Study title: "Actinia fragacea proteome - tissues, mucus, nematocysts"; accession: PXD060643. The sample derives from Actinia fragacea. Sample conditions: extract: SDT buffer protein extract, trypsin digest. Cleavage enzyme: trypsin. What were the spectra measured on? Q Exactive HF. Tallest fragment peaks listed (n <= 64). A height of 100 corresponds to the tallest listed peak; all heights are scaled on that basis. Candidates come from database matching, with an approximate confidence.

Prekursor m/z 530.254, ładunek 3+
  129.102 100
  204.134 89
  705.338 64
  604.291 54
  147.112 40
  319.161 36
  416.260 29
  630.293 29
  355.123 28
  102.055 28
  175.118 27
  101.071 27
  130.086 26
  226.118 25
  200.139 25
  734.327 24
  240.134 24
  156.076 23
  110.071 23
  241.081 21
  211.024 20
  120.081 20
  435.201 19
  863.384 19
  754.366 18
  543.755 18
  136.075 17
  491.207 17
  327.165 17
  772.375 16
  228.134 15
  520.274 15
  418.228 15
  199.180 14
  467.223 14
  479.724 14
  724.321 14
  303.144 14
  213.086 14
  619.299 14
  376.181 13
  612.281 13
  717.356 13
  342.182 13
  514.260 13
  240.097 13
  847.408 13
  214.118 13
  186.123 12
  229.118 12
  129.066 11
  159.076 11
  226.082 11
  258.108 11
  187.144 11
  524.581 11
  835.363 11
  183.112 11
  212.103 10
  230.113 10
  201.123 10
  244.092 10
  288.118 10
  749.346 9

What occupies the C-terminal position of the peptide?
Lysine (K).

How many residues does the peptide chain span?
Its length is 14 residues.

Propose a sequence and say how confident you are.
QENIEQLDKDGDGK
Reliability: almost certain, 99%

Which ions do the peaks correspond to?
101.07 [a1]; 102.06 [immonium E]; 129.10 [y1-H2O]; 130.09 [y1-NH3]; 147.11 [y1]; 186.12 [y2-H2O]; 204.13 [y2]; 230.11 [a2]; 240.10 [b2-H2O]; 241.08 [b2-NH3]; 258.11 [b2]; 319.16 [y3]; 355.12 [b3-NH3]; 376.18 [y4]; 467.22 [b4-H2O]; 479.72 [y9-NH3^2]; 491.21 [y5]; 524.58 [p-NH3^3]; 543.76 [y10-H2O^2]; 619.30 [y6]; 724.32 [b6-H2O]; 734.33 [y7]; 847.41 [y8]

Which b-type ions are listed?
b2.

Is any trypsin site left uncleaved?
Total missed: 1 (after K9).

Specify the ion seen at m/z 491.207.
At m/z 491.207: y5, corresponding to the last 5 residues (DGDGK), charge 1+.